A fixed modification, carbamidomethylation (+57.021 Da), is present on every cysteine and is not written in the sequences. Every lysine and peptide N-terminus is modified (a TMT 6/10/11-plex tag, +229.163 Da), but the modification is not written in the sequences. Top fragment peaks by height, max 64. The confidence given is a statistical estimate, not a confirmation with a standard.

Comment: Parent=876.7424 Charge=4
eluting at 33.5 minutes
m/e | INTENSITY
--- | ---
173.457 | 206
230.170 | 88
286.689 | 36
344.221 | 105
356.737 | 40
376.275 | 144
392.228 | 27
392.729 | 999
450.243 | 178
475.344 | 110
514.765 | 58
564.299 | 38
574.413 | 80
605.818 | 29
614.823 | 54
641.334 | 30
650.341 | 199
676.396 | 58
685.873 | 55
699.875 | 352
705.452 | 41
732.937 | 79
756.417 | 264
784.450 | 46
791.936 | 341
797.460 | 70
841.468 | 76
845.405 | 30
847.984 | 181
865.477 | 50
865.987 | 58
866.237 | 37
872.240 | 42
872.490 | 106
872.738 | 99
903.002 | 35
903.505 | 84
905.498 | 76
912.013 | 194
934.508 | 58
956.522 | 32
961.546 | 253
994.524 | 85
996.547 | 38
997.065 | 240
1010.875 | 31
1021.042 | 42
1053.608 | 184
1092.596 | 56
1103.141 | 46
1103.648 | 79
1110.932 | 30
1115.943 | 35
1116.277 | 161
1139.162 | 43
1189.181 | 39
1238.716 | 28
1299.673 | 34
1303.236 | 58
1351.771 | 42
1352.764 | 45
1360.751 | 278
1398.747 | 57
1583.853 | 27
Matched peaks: y1 (376.275); y2 (475.344); y3 (574.413); y4 (705.452); y5 (865.477); y6 (994.524); y7^2 (676.396); y8^2 (732.937); y9^2 (797.460); y10^2 (847.984); y11^2 (912.013); y12^2 (961.546); y13^2 (997.065); y14^2 (1053.608); y15^2 (1103.141); y17^2 (1189.181); y18^2 (1238.716); y19^2 (1303.236); y20^2 (1360.751); b3^2 (286.689); b5 (784.450); b5^2 (392.729); b6^2 (450.243); b7^2 (514.765); b8^2 (564.299); b9^2 (614.823); b10 (1299.673); b10^2 (650.341); b11 (1398.747); b11^2 (699.875); b12^2 (756.417); b13^2 (791.936); b14^2 (841.468); b15^2 (905.498); y11-H2O^2 (903.002); y11-NH3^2 (903.505); b9-H2O^2 (605.818); b10-H2O^2 (641.334); p-H2O^4 (872.240); p-NH3^4 (872.490); intact tag (230.170); p-NH3^4 isotope (872.738); y15^2 isotope (1103.648)
Match: SVRPN(+0.98)DEVTAVLAVQTELKECMVVK [99%]
Molecular formula: C144[13C]12H266N35[15N]3O47S2
Calculated mass: 3502.9348 Da
Error: +1.6 ppm
Share of listed intensity explained: 82%
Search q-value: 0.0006
Organism: Homo sapiens
Stretches of unproven order: S1-R3, P4-N5

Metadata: The sample originates from Homo sapiens. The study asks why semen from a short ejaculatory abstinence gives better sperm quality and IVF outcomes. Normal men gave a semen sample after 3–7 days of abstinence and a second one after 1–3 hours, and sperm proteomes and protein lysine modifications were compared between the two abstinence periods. Recorded for this sample: material: sperm from semen; clinical group: normal. Digestion protease: trypsin. Instrument used: Orbitrap Fusion. Fragmentation used: HCD.